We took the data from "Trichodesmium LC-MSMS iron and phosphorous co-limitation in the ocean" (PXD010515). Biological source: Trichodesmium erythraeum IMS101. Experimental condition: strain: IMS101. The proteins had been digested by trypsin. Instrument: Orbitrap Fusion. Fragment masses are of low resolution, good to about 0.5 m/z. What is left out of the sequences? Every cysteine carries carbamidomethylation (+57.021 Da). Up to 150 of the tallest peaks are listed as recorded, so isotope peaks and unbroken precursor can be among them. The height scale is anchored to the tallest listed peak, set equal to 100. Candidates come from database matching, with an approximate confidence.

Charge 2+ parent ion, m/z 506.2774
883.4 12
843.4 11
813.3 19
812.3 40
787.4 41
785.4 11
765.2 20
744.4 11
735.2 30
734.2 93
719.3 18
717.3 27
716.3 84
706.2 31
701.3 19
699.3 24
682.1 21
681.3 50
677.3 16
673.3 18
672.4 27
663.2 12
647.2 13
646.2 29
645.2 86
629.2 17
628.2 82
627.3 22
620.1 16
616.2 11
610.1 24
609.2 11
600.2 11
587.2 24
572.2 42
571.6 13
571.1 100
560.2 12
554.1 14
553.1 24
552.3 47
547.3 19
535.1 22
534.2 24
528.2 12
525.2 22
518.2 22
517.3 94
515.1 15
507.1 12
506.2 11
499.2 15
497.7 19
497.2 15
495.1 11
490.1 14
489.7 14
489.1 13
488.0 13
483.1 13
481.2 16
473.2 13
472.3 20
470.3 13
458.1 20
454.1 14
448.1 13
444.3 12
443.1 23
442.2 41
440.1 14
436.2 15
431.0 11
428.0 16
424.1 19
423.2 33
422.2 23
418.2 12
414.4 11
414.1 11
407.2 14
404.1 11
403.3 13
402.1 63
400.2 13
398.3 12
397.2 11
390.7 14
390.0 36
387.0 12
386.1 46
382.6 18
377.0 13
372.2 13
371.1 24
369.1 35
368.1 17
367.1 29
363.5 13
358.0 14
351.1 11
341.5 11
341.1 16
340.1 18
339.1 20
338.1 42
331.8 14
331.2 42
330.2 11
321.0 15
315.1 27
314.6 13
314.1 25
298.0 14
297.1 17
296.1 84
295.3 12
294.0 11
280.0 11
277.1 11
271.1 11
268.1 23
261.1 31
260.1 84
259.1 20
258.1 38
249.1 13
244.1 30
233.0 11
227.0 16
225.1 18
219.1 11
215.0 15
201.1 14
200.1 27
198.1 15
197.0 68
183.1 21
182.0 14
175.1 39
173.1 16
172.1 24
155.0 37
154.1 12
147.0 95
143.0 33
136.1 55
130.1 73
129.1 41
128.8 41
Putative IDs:
* (pyro)-QIAAQDAAIK [0.99]
Molecular formula: C44H74N12O15
Monoisotopic mass: 1010.5397 Da
Matched intensity: 27%
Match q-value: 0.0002
From protein: Nitrogenase iron protein (nifH, O34106)
Residues: 282-291
Neutral mass: 1010.540 Da
Order not shown by the fragments: Q1-I2
Peak labels:
y1	147.0
a2	197.0
b2	225.1
y2	260.1
a3	268.1
b3	296.1
y3	331.2
b4	367.1
y4	402.1
y4 isotope	403.3
b5	495.1
precursor-H2O^2+	497.2
y5	517.3
y5 isotope	518.2
b6	610.1
y6	645.2
y6 isotope	646.2
b7	681.3
y7	716.3
y7 isotope	717.3
y8	787.4